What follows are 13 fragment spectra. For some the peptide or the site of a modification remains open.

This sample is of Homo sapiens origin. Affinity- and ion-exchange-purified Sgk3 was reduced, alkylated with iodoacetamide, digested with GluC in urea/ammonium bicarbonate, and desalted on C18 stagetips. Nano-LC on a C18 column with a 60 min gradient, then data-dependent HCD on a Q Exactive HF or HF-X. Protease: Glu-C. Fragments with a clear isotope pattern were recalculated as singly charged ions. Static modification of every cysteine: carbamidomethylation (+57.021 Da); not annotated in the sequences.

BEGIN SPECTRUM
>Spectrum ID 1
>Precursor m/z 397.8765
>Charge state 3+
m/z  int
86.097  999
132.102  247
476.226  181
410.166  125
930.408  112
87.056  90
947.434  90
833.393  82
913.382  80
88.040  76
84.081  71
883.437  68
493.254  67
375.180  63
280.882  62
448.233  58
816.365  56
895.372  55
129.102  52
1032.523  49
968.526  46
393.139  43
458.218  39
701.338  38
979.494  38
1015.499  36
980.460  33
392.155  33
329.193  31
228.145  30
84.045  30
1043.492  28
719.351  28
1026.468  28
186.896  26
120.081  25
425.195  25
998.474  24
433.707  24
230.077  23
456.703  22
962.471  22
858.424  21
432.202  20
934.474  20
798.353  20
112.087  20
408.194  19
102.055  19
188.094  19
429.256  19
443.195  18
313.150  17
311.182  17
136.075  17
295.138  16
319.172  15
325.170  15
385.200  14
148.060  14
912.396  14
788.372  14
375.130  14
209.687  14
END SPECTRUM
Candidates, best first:
1. RAM[+15.9949]TKDNNLL (0.99)
Chemical formula: C48H86N16O17S; Error: -0.1 ppm; Measured neutral mass: 1190.608 Da; Order not fixed by the main ion series: R1-A2, K5-D6
Explained peaks:
- 84.081: immonium K-NH3
- 86.097: immonium L/I
- 87.056: immonium N
- 88.040: immonium D
- 112.087: immonium R-NH3
- 132.102: y1+
- 188.094: b3++
- 228.145: b2+
- 230.077: int(DN)
- 311.182: b3-CH4SO+
- 375.180: b3+
- 408.194: b7-H2O++
- 448.233: a4+
- 458.218: b4-H2O+
- 476.226: b4+
- 701.338: b6-H2O+
- 719.351: b6+
- 816.365: b7-NH3+
- 833.393: b7+
- 883.437: b8-CH4SO+
- 930.408: b8-NH3+
- 947.434: b8+
- 1043.492: b9-NH3+

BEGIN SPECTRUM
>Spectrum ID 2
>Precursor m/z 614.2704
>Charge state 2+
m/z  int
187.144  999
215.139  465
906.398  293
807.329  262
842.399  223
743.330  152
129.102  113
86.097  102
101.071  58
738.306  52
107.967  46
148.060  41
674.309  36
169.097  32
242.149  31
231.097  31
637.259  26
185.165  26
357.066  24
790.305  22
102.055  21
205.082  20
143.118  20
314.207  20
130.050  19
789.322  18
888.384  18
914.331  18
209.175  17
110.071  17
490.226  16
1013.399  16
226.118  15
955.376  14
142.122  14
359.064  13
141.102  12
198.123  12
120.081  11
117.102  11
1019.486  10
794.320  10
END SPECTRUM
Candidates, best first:
1. TIVCTM[+31.9898]REGE (0.90)
Chemical formula: C47H82N14O20S2; Error: -0.7 ppm; Species: Homo sapiens; Measured neutral mass: 1226.526 Da; Order not fixed by the main ion series: T1-I2, C4-M6, R7-E8
Explained peaks:
- 86.097: immonium L/I
- 102.055: immonium E
- 130.050: y1-H2O+
- 148.060: y1+
- 187.144: a2+
- 205.082: y2+
- 215.139: b2+
- 314.207: b3+
- 490.226: y4+
- 914.331: y7+
- 1013.399: y8+

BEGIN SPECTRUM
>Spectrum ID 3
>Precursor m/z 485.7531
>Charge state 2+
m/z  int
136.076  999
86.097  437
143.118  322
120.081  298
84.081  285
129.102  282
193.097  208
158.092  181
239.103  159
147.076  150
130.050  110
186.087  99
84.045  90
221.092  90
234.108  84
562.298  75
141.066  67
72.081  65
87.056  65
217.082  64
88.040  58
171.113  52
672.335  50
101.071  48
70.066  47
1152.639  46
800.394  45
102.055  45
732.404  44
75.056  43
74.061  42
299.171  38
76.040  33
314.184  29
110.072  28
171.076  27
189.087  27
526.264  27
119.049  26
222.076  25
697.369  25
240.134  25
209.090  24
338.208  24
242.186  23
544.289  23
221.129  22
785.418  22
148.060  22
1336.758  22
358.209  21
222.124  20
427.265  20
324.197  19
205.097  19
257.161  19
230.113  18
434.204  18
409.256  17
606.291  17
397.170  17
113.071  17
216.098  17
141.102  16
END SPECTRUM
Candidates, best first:
1. NAIKFYSQ (0.99)
Chemical formula: C45H67N11O13; Error: -0.3 ppm; Species: Homo sapiens; Measured neutral mass: 969.492 Da; Order not fixed by the main ion series: N1-A2
Explained peaks:
- 84.045: immonium Q-NH3
- 84.081: immonium K-NH3
- 86.097: immonium L/I
- 87.056: a1+
- 101.071: immonium Q
- 120.081: immonium F
- 130.050: y1-NH3+
- 136.076: immonium Y
- 147.076: y1+
- 158.092: a2+
- 186.087: b2+
- 216.098: y2-H2O+
- 217.082: y2-NH3+
- 234.108: y2+
- 242.186: int(IK)
- 299.171: b3+
- 397.170: y3+
- 409.256: b4-H2O+
- 427.265: b4+
- 526.264: int(KFYS)
- 672.335: y5+
- 785.418: y6+

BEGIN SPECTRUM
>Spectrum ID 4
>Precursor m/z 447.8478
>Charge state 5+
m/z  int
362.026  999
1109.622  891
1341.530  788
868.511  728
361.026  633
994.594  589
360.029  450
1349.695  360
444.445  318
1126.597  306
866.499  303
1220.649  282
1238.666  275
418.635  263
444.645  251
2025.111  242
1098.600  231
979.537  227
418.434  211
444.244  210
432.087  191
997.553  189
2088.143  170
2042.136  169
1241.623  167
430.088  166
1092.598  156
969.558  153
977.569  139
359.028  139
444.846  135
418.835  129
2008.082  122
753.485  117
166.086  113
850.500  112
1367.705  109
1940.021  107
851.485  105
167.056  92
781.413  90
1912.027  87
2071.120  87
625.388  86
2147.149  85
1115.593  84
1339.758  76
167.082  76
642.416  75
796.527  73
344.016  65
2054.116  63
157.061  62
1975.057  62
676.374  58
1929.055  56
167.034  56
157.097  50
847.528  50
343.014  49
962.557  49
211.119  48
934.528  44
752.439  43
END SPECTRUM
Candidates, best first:
1. ARIRQKDEEDKARFRGIF (0.99)
Chemical formula: C97H159N33O28; Error: -0.3 ppm; Species: Homo sapiens; Measured neutral mass: 2234.203 Da; Order not fixed by the main ion series: A1-R2, I3-Q5, A12-I17
Explained peaks:
- 166.086: y1+
- 211.119: b2-NH3+
- 444.244: parent-H2O^5
- 444.445: parent-NH3^5
- 444.645: parent-NH3^5 13C
- 444.846: parent-NH3^5 13C2
- 625.388: b5+
- 753.485: b6+
- 850.500: b7-H2O+
- 851.485: b7-NH3+
- 866.499: y7+
- 868.511: b7+
- 969.558: a8+
- 977.569: y8-NH3+
- 979.537: b8-H2O+
- 994.594: y8+
- 997.553: b8+
- 1092.598: y9-NH3+
- 1098.600: a9+
- 1109.622: y9+
- 1126.597: b9+
- 1220.649: y10-H2O+
- 1238.666: y10+
- 1241.623: b10+
- 1349.695: y11-H2O+
- 1367.705: y11+
- 1940.021: b16-NH3+
- 2008.082: y16+
- 2147.149: y17-NH3+

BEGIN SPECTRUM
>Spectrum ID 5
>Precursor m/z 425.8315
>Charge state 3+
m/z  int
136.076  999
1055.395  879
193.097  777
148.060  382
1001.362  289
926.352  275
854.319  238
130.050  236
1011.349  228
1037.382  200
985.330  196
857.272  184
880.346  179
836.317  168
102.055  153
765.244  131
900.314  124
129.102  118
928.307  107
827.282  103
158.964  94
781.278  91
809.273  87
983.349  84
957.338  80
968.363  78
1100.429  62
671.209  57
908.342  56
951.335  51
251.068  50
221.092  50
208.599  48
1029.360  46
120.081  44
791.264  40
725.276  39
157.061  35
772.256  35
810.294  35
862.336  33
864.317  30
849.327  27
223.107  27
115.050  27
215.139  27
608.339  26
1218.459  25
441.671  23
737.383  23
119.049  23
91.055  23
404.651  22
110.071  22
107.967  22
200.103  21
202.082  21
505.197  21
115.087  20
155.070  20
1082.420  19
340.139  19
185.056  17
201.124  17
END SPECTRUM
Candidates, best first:
1. GYSNPNEGATVE with a calcium ion in place of two protons (+37.947 Da); the site is not settled (0.90)
Species: Homo sapiens; Measured neutral mass: 1274.473 Da
Explained peaks:
- 102.055: immonium E
- 130.050: y1-H2O+
- 136.076: immonium Y
- 148.060: y1+
- 193.097: a2+
- 201.124: int(TV)
- 202.082: int(SN)
- 221.092: b2+
- 836.317: y8-H2O+
- 854.319: y8+
- 857.272: b8+
- 900.314: a9+
- 928.307: b9+
- 951.335: y9-NH3+
- 968.363: y9+
- 1001.362: a10+
- 1011.349: b10-H2O+
- 1029.360: b10+
- 1037.382: y10-H2O+
- 1055.395: y10+
- 1218.459: y11+

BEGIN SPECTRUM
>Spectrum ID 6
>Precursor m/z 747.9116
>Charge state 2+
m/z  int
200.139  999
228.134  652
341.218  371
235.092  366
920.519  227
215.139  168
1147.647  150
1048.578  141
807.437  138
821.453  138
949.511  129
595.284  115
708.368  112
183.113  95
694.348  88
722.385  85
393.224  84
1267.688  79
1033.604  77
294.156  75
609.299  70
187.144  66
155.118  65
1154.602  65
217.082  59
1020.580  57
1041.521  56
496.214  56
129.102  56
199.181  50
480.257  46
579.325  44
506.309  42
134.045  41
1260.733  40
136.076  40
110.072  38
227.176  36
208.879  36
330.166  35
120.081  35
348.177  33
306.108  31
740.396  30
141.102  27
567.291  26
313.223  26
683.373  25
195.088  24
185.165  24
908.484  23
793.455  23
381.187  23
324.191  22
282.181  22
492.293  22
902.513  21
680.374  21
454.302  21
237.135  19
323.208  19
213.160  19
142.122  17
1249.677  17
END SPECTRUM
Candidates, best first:
1. NILLDSVGHVVLTD (0.99)
Chemical formula: C66H111N17O22; Error: -0.2 ppm; Species: Homo sapiens; Measured neutral mass: 1493.809 Da; Order not fixed by the main ion series: N1-I2, D5-V7
Explained peaks:
- 110.072: immonium H
- 134.045: y1+
- 185.165: int(VL-CO)
- 187.144: int(LT-CO)
- 195.088: int(GH)
- 199.181: int(IL-CO)
- 200.139: a2+
- 213.160: int(VL)
- 215.139: int(LT)
- 217.082: y2-H2O+
- 227.176: int(IL)
- 228.134: b2+
- 235.092: y2+
- 237.135: int(HV)
- 294.156: int(VGH)
- 313.223: a3+
- 323.208: b3-H2O+
- 324.191: b3-NH3+
- 330.166: y3-H2O+
- 341.218: b3+
- 348.177: y3+
- 381.187: int(SVGH)
- 393.224: int(VGHV)
- 454.302: b4+
- 683.373: y6+
- 722.385: y7-H2O+
- 740.396: y7+
- 821.453: y8-H2O+
- 908.484: y9-H2O+
- 949.511: b9+
- 1020.580: a10+
- 1041.521: y10+
- 1048.578: b10+
- 1147.647: b11+
- 1154.602: y11+
- 1249.677: y12-H2O+
- 1260.733: b12+
- 1267.688: y12+

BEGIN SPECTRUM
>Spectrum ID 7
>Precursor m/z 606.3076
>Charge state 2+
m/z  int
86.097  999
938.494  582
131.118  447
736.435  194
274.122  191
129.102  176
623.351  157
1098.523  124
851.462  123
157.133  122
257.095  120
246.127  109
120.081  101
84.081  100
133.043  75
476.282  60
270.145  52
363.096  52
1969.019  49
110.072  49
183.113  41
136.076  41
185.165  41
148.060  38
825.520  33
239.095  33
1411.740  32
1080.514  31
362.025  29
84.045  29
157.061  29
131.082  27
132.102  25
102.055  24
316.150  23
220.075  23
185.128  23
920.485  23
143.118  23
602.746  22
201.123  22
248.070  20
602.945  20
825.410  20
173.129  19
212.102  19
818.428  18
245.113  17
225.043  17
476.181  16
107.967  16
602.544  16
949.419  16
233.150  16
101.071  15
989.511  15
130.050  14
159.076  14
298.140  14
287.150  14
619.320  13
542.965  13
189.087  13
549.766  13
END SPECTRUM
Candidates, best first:
1. LCSDLFRSTL (0.99)
Chemical formula: C52H86N14O17S; Error: -0.8 ppm; Measured neutral mass: 1210.601 Da; Order not fixed by the main ion series: R7-S8
Explained peaks:
- 86.097: immonium L/I
- 120.081: immonium F
- 132.102: y1+
- 133.043: immonium C(cam)
- 189.087: int(ST)
- 220.075: int(CS-CO)
- 233.150: y2+
- 246.127: a2+
- 248.070: int(CS)
- 274.122: b2+
- 298.140: int(SDL-H2O)
- 316.150: int(SDL)
- 363.096: int(CSD)
- 476.181: b4+
- 476.282: y4+
- 549.766: y9++
- 623.351: y5+
- 736.435: y6+
- 851.462: y7+
- 920.485: y8-H2O+
- 938.494: y8+
- 1080.514: b9+
- 1098.523: y9+

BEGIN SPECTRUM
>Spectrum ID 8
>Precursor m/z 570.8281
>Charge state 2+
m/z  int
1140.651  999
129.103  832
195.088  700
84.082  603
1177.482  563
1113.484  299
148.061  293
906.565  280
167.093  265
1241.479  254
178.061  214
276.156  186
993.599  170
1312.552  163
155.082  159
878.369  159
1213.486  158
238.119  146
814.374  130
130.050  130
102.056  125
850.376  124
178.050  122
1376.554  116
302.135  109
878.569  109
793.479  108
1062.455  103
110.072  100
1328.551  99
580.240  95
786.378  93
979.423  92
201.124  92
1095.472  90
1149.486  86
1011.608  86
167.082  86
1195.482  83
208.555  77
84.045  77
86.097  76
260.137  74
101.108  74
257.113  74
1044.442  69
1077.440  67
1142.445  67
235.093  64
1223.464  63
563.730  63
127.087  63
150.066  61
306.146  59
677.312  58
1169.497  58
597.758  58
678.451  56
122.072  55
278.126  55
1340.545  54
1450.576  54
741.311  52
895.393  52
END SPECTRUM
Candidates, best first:
1. RKHKKDISE (0.60)
2. something unlisted (0.40)
Measured neutral mass: 1139.642 Da
Explained peaks:
- 84.045: immonium E-H2O
- 84.082: immonium K-NH3
- 86.097: immonium L/I
- 101.108: immonium K
- 102.056: immonium E
- 110.072: immonium H
- 130.050: y1-H2O+
- 148.061: y1+
- 235.093: y2+
- 678.451: b5+
- 793.479: b6+
- 878.569: a7+
- 906.565: b7+
- 993.599: b8+
- 1140.651: parent+

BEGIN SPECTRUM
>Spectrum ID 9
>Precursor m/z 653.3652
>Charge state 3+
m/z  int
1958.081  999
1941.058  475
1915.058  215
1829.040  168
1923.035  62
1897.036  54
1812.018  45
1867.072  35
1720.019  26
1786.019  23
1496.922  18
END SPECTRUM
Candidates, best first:
1. ISQNKRAVRRLRTACE (0.60)
2. something unlisted (0.40)
Measured neutral mass: 1957.074 Da
Explained peaks:
- 1958.081: parent+

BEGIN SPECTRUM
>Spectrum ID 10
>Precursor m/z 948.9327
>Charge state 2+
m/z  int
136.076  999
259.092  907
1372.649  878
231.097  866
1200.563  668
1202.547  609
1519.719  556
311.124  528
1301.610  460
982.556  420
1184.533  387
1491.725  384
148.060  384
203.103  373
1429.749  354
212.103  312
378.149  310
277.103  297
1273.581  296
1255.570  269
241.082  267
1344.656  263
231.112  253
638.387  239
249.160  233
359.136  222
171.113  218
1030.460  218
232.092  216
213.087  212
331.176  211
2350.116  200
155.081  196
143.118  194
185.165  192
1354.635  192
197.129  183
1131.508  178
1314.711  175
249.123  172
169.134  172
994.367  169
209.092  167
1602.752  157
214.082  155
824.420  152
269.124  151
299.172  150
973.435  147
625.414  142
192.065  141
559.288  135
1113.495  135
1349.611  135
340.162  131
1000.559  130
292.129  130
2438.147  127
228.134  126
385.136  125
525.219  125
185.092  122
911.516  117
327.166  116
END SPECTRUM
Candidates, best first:
1. VAGPDDIRNFDTAFTEE (0.99)
Chemical formula: C82H121N21O31; Error: -1.5 ppm; Species: Homo sapiens; Measured neutral mass: 1895.851 Da; Order not fixed by the main ion series: V1-A2, P4-R8, N9-D11
Explained peaks:
- 143.118: a2+
- 148.060: y1+
- 171.113: b2+
- 228.134: b3+
- 259.092: y2-H2O+
- 277.103: y2+
- 378.149: y3+
- 385.136: int(GPDD)
- 525.219: y4+
- 824.420: b8+
- 1200.563: b11+
- 1301.610: b12+
- 1344.656: a13+
- 1354.635: b13-H2O+
- 1372.649: b13+
- 1491.725: a14+
- 1519.719: b14+
- 1602.752: b15-H2O+

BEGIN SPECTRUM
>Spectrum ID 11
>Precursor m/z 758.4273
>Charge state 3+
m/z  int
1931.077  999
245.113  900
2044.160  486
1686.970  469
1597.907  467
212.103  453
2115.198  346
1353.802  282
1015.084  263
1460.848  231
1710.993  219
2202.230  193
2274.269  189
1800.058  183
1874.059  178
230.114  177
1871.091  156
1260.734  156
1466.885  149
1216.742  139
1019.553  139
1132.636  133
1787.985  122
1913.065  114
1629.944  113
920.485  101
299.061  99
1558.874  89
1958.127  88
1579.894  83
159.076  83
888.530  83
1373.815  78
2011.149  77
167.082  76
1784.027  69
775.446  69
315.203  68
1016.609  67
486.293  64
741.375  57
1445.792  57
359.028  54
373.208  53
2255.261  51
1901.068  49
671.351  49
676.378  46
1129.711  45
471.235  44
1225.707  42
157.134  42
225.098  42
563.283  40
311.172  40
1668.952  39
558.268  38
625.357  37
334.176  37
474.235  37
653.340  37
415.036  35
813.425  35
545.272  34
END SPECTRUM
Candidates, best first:
1. ASALGYLHSIKIVYRDLKPE (0.99)
Chemical formula: C105H169N27O29; Error: +0.9 ppm; Species: Homo sapiens; Measured neutral mass: 2272.260 Da; Order not fixed by the main ion series: Y14-D16, P19-E20
Explained peaks:
- 159.076: b2+
- 212.103: b3-H2O+
- 225.098: int(HS)
- 230.114: b3+
- 245.113: y2+
- 334.176: int(LGY)
- 373.208: y3+
- 471.235: int(GYLH)
- 486.293: y4+
- 545.272: b6-H2O+
- 563.283: b6+
- 813.425: b8+
- 920.485: y7+
- 1015.084: b18++
- 1019.553: y8+
- 1132.636: y9+
- 1260.734: y10+
- 1353.802: b13+
- 1373.815: y11+
- 1460.848: y12+
- 1579.894: y13-H2O+
- 1597.907: y13+
- 1710.993: y14+
- 1787.985: b16+
- 1874.059: y15+
- 1901.068: b17+
- 1913.065: y16-H2O+
- 1931.077: y16+
- 2011.149: b18-H2O+
- 2044.160: y17+
- 2115.198: y18+
- 2202.230: y19+

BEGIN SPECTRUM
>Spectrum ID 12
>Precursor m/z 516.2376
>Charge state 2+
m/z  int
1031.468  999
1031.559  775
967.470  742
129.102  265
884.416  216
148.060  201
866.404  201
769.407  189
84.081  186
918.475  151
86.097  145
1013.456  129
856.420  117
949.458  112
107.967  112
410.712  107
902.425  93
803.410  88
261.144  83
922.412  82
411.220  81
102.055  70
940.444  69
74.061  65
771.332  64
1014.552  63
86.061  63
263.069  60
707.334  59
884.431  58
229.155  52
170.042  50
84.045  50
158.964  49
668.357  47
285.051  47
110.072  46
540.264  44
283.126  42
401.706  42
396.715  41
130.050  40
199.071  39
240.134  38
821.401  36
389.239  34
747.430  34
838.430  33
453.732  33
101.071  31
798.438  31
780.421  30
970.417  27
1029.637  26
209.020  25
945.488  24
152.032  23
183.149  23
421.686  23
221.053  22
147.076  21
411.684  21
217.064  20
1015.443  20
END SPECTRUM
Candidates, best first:
1. M[+15.9949]DTKEKLE + a sodium ion in place of a proton (+21.982 Da) (site open) (0.90)
Species: Homo sapiens; Measured neutral mass: 1030.461 Da
Explained peaks:
- 74.061: immonium T
- 84.045: immonium E-H2O
- 84.081: immonium K-NH3
- 86.097: immonium L/I
- 102.055: immonium E
- 130.050: y1-H2O+
- 148.060: y1+
- 199.071: b2-CH4SO+
- 261.144: y2+
- 263.069: b2+
- 389.239: y3+
- 540.264: y4+
- 668.357: y5+
- 707.334: b6-CH4SO+
- 769.407: y6+
- 771.332: b6+
- 856.420: a7+
- 866.404: b7-H2O+
- 884.416: b7+
- 884.431: y7+
- 1031.468: parent+

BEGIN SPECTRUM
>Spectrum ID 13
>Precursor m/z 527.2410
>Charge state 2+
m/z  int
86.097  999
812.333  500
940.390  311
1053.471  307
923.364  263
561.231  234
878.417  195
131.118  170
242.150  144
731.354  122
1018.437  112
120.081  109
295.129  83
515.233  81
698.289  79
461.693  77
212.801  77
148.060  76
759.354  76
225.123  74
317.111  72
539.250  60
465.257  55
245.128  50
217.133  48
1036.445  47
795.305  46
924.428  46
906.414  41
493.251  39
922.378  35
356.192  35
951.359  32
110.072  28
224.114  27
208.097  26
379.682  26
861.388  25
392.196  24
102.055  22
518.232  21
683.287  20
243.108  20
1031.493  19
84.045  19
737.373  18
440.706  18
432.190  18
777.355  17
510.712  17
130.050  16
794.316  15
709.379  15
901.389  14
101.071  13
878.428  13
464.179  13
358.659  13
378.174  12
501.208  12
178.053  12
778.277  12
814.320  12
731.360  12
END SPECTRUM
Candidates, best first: unknown
Measured neutral mass: 1052.467 Da